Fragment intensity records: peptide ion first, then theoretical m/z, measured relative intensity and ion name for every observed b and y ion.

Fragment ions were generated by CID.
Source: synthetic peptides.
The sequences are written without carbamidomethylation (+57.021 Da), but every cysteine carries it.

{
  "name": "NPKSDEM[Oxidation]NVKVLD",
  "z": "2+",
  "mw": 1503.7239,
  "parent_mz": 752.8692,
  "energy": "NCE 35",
  "mz": [340.198, 346.197, 409.671, 417.723, 427.230, 474.292, 482.244, 516.227, 539.758, 542.257, 573.361, 580.274, 583.274, 629.808, 647.321, 671.299, 686.350, 687.404, 695.848, 818.335, 834.439, 932.378, 963.482, 1031.446, 1078.509, 1159.541, 1165.541, 1293.635],
  "rel": [3, 4, 2, 2, 2, 14, 2, 6, 1, 11, 5, 18, 2, 88, 78, 8, 100, 21, 32, 3, 4, 3, 9, 34, 3, 7, 12, 2],
  "ann": ["b3+", "y3+", "b7++", "y7++", "b4+", "y4+", "y8++", "b9++", "y9++", "b5+", "y5+", "b10++", "y10++", "b11++", "y11++", "b6+", "b12++", "y6+", "y12++", "b7+", "y7+", "b8+", "y8+", "b9+", "y9+", "b10+", "y10+", "y11+"]
}

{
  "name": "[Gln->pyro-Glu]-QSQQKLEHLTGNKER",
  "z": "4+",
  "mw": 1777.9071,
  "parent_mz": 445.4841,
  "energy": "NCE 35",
  "mz": [175.119, 182.771, 199.071, 216.632, 235.461, 273.653, 292.145, 302.164, 304.162, 318.842, 327.130, 348.687, 352.688, 359.189, 361.856, 392.872, 399.551, 409.230, 411.879, 413.209, 432.257, 455.188, 477.759, 481.738, 484.935, 492.592, 527.622, 535.606, 538.280, 542.281, 546.299, 556.632, 583.283, 588.804, 598.823, 603.321, 617.315, 662.870, 674.336, 696.367, 704.369, 738.384, 817.453, 825.410, 962.469],
  "rel": [19, 1, 11, 8, 2, 5, 5, 9, 47, 62, 28, 5, 40, 8, 11, 11, 54, 68, 3, 19, 49, 22, 100, 43, 14, 1, 3, 15, 13, 40, 9, 2, 17, 10, 25, 14, 18, 3, 18, 18, 17, 1, 5, 16, 1],
  "ann": ["y1+", "y4+++", "b2+", "y3++", "y6+++", "y4++", "b5++", "y5++", "y2+", "y8+++", "b3+", "b6++", "y6++", "b9+++", "y9+++", "b10+++", "y10+++", "y7++", "b11+++", "b7++", "y3+", "b4+", "y8++", "b8++", "y12+++", "b13+++", "y13+++", "b14+++", "b9++", "y9++", "y4+", "y14+++", "b5+", "b10++", "y10++", "y5+", "b11++", "y11++", "b12++", "b6+", "y6+", "b13++", "y7+", "b7+", "b8+"]
}

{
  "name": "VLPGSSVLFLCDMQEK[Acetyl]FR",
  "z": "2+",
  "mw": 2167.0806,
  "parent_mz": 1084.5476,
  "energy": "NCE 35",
  "mz": [492.293, 541.298, 621.336, 640.366, 749.394, 753.451, 880.435, 900.519, 901.434, 978.471, 995.461, 1013.603, 1035.013, 1155.492, 1173.634, 1268.576, 1288.661, 1415.645, 1419.701, 1528.729, 1547.760, 1627.797, 1676.802, 1846.908, 1993.976],
  "rel": [3, 1, 5, 2, 4, 4, 4, 8, 2, 100, 8, 8, 1, 15, 3, 10, 1, 12, 2, 7, 3, 1, 3, 1, 2],
  "ann": ["y3+", "b6+", "y4+", "b7+", "y5+", "b8+", "y6+", "b9+", "y14++", "y16++", "y7+", "b10+", "y17++", "y8+", "b11+", "y9+", "b12+", "y10+", "b13+", "y11+", "b14+", "y12+", "b15+", "b16+", "b17+"]
}

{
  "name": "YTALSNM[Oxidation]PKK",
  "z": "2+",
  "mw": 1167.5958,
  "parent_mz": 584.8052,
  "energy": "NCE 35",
  "mz": [265.118, 336.155, 360.689, 372.261, 417.231, 449.239, 452.750, 503.273, 511.752, 519.296, 536.271, 633.339, 650.314, 720.371, 797.350, 833.455, 904.492, 1005.540, 1022.498],
  "rel": [17, 11, 6, 19, 6, 6, 87, 62, 15, 17, 15, 23, 6, 100, 13, 49, 72, 6, 17],
  "ann": ["b2+", "b3+", "y6++", "y3+", "y7++", "b4+", "y8++", "y9++", "b9++", "y4+", "b5+", "y5+", "b6+", "y6+", "b7+", "y7+", "y8+", "y9+", "b9+"]
}

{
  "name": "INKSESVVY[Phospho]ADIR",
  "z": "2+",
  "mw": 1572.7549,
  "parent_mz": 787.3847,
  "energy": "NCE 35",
  "mz": [228.134, 288.203, 356.229, 403.230, 443.261, 458.220, 474.267, 572.304, 643.787, 659.336, 673.821, 700.329, 717.297, 730.843, 758.404, 816.365, 857.473, 915.434, 1002.466, 1100.502, 1131.508, 1171.539, 1218.540, 1286.566, 1346.635, 1399.651],
  "rel": [1, 77, 6, 5, 8, 1, 7, 15, 1, 11, 49, 2, 43, 24, 22, 45, 20, 26, 51, 8, 14, 5, 66, 100, 3, 5],
  "ann": ["b2+", "y2+", "b3+", "y3+", "b4+", "y7++", "y4+", "b5+", "b11++", "b6+", "y11++", "b12++", "y5+", "y12++", "b7+", "y6+", "b8+", "y7+", "y8+", "b9+", "y9+", "b10+", "y10+", "b11+", "y11+", "b12+"]
}

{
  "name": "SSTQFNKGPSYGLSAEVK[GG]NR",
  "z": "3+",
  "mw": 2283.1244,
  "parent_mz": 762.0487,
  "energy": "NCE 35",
  "mz": [276.119, 289.162, 315.688, 380.209, 397.196, 404.178, 415.728, 459.244, 474.233, 515.786, 517.749, 531.300, 544.296, 551.246, 599.280, 625.828, 627.791, 630.368, 665.289, 669.344, 684.333, 717.870, 727.849, 746.381, 793.384, 810.429, 827.889, 830.448, 850.405, 867.450, 877.423, 917.480, 940.984, 947.458, 998.492, 1005.014, 1030.564, 1034.490, 1055.537, 1087.585, 1197.553, 1250.649, 1254.575, 1367.659, 1454.691],
  "rel": [2, 15, 2, 2, 1, 4, 5, 17, 3, 9, 3, 71, 9, 8, 7, 12, 17, 82, 7, 4, 21, 28, 19, 12, 9, 9, 13, 66, 15, 31, 20, 100, 38, 2, 38, 6, 12, 12, 10, 23, 10, 2, 7, 9, 2],
  "ann": ["b3+", "y2+", "y4++", "y5++", "b7++", "b4+", "y6++", "y7++", "b9++", "y8++", "b10++", "y3+", "y9++", "b5+", "b11++", "y10++", "b12++", "y4+", "b6+", "y11++", "b13++", "y12++", "b14++", "y13++", "b7+", "y14++", "b16++", "y6+", "b8+", "y15++", "b17++", "y7+", "y16++", "b9+", "b18++", "y17++", "y8+", "b10+", "y18++", "y9+", "b11+", "y10+", "b12+", "b13+", "b14+"]
}